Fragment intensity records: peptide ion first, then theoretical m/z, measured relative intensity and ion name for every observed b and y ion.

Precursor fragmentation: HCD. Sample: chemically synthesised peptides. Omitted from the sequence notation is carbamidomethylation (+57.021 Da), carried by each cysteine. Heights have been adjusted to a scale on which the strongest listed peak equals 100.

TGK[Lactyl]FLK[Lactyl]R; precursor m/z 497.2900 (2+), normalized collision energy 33
159.076 6 b2
175.119 32 y1
359.193 27 b3
375.235 15 y2
418.255 11 y5++
446.766 1 y6++
488.319 33 y3
506.261 2 b4
619.345 1 b5
635.388 100 y4
819.461 1 b6
835.504 20 y5
892.525 21 y6

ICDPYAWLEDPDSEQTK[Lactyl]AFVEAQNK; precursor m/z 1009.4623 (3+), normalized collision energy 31
147.113 45 y1
195.111 7 y3++
261.156 40 y2
389.149 6 b3
460.251 100 y4
589.294 29 y5
688.362 71 y6
835.431 68 y7
882.426 17 y15++
906.468 43 y8
939.939 8 y16++
1061.003 4 y18++
1106.584 23 y9
1207.632 4 y10
1360.588 8 b11
1464.733 6 y12
1763.845 4 y15

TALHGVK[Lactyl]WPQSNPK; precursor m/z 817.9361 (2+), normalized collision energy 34
147.113 12 y1
173.092 21 b2
244.166 82 y2
286.176 3 b3
358.208 10 y3
423.235 25 b4
445.241 21 y4
480.257 29 b5
573.299 4 y5
579.325 27 b6
670.352 100 y6
675.352 44 y11++
731.894 6 y12++
779.441 44 b7
856.431 37 y7
965.520 42 b8
1056.547 28 y8
1155.616 13 y9
1190.632 5 b10
1212.637 66 y10
1349.696 12 y11
1391.707 10 b12

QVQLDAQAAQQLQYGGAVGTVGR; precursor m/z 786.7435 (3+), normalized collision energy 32
166.108 1 y3++
175.119 50 y1
228.134 100 b2
232.140 29 y2
294.677 3 y6++
331.209 10 y3
356.193 19 b3
489.278 54 y5
584.304 11 b5
588.346 29 y6
655.341 27 b6
659.383 2 y7
716.405 33 y8
752.897 5 y15++
773.426 98 y9
783.400 57 b7
788.416 23 y16++
852.445 2 y17++
854.437 32 b8
925.474 10 b9
936.490 98 y10
945.477 2 y19++
1053.532 11 b10
1064.548 57 y11
1115.582 87 y22++
1177.632 21 y12
1305.691 1 y13
1433.750 1 y14
1504.787 1 y15

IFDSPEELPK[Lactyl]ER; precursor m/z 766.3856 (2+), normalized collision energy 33
175.119 20 y1
261.160 22 b2
304.162 13 y2
376.187 19 b3
463.219 5 b4
504.278 3 y3
535.280 21 y8++
578.796 3 y9++
601.330 68 y4
689.314 2 b6
714.414 28 y5
818.357 1 b7
843.457 30 y6
972.500 22 y7
1069.552 100 y8
1156.584 33 y9
1271.611 52 y10
1418.680 7 y11

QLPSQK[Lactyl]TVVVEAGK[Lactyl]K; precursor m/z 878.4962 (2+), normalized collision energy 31
147.113 28 y1
242.150 10 b2
339.203 4 b3
347.229 100 y2
404.250 12 y3
426.235 3 b4
475.287 16 y4
477.766 1 b8++
527.301 2 b9++
601.853 2 y10++
604.330 14 y5
641.356 2 b11++
703.398 17 y6
709.398 1 y12++
757.925 49 y13++
802.467 33 y7
901.535 11 y8
1002.583 23 y9
1202.699 14 y10
1330.758 1 y11
1417.790 3 y12
1514.842 19 y13

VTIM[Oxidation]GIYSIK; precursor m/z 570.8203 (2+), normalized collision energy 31
147.113 30 y1
201.123 75 b2
260.197 7 y2
312.192 2 y5++
314.207 14 b3
347.229 27 y3
414.220 38 y7++
461.243 14 b4
470.762 40 y8++
510.292 33 y4
518.264 1 b5
521.286 21 y9++
623.376 24 y5
631.348 10 b6
680.398 100 y6
794.412 7 b7
827.433 90 y7
940.517 43 y8
1041.565 22 y9

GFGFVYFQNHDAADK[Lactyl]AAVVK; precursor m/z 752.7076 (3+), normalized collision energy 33
147.113 47 y1
173.128 8 y3++
205.097 73 b2
244.166 100 y5++
246.181 34 y2
262.119 57 b3
345.250 19 y3
409.187 12 b4
416.287 16 y4
487.324 12 y5
508.255 3 b5
598.817 7 y11++
655.839 7 y12++
687.440 19 y6
719.868 6 y13++
793.402 25 y14++
802.467 6 y7
873.504 8 y8
874.934 41 y15++
924.468 23 y16++
944.541 15 y9
956.437 3 b17++
998.002 4 y17++
1026.513 17 y18++
1059.568 19 y10
1196.627 20 y11
1310.670 15 y12
1383.612 4 b12
1438.729 6 y13

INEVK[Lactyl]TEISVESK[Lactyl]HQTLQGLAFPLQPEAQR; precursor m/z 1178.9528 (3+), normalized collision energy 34
175.119 25 y1
228.134 42 b2
357.177 67 b3
374.215 19 y3
600.310 57 y5
938.505 100 y8
1085.574 44 y9
1086.568 15 b9
1156.611 34 y10
1326.716 24 y12

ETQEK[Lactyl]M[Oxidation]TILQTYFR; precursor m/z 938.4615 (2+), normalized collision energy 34
175.119 100 y1
322.187 11 y2
485.251 14 y3
586.298 24 y4
714.357 28 y5
827.441 50 y6
940.525 23 y7
1041.573 47 y8
1188.608 17 y9

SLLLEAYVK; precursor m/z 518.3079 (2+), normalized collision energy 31
147.113 47 y1
201.123 100 b2
246.181 20 y2
314.207 27 b3
361.708 2 y6++
409.245 13 y3
427.292 1 b4
480.282 20 y4
609.324 53 y5
722.408 77 y6
790.435 1 b7
835.492 76 y7
948.576 1 y8